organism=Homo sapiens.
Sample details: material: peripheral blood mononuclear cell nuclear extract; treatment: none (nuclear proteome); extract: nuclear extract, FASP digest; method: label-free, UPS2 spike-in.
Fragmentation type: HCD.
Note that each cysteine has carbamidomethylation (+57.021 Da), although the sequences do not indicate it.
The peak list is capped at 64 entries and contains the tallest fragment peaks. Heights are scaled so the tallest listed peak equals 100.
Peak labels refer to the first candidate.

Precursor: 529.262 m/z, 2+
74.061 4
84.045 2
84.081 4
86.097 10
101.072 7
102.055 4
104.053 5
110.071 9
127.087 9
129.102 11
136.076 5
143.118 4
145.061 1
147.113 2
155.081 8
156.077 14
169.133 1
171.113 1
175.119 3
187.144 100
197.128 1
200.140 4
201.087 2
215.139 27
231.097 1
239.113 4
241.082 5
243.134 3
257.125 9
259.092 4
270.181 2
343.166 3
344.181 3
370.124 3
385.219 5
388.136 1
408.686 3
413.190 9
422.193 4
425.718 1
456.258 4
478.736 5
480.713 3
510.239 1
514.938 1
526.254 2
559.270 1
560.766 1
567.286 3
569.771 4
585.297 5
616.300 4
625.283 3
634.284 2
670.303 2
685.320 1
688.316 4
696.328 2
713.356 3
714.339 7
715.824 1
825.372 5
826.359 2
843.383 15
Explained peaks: a1 74.06, Imm-E-H2O 84.05, Imm-K-NH3 84.08, Imm-L/I 86.10, Imm-E 102.06, Imm-H 110.07, y1 156.08, a2 187.14, b2-H2O 197.13, int. AK 200.14, int. EA 201.09, b2 215.14, int. EE-CO 231.10, y2-H2O 239.11, int. EE-H2O 241.08, int. LE 243.13, y2 257.13, int. EE 259.09, b3 344.18, int. EEE-H2O 370.12, y3 385.22, int. EEE 388.14, y7-H2O++ 413.19, y7++ 422.19, y4 456.26, y8++ 478.74, y5-H2O 567.29, y5 585.30, y6-H2O 696.33, y6 714.34, y7-H2O 825.37, y7-NH3 826.36, y7 843.38
Interpretation: TLEEEAKTH
Estimated probability: 0.99
Lower-ranked matches: -
Molecular formula: C44H72N12O18; Share of listed intensity explained: 73%; Protein: Myosin-9 (MYH9, P35579); Residues: 1175-1183; Measured neutral mass: 1056.509 Da; Order taken from the database: none